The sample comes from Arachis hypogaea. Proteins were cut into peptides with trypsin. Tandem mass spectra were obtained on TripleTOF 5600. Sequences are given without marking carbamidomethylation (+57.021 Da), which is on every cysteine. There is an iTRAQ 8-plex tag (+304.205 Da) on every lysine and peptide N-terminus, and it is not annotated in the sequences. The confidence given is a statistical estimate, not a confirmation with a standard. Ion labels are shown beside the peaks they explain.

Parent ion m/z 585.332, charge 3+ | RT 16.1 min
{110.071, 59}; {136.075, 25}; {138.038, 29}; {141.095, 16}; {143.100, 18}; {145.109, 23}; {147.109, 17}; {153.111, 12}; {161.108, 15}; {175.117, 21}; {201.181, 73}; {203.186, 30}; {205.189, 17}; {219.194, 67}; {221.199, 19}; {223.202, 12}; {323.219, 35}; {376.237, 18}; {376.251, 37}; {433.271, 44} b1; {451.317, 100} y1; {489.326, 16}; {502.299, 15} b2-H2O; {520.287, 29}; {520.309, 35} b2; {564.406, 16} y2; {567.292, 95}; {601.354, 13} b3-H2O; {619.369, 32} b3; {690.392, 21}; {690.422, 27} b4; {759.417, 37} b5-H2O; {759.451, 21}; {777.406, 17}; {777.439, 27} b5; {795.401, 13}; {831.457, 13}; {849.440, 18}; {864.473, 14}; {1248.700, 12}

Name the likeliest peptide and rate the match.
QSVASIGENIK
Match probability: 99%

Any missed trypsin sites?
Count: 0.

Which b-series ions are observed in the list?
b1, b2, b3, b4 and b5.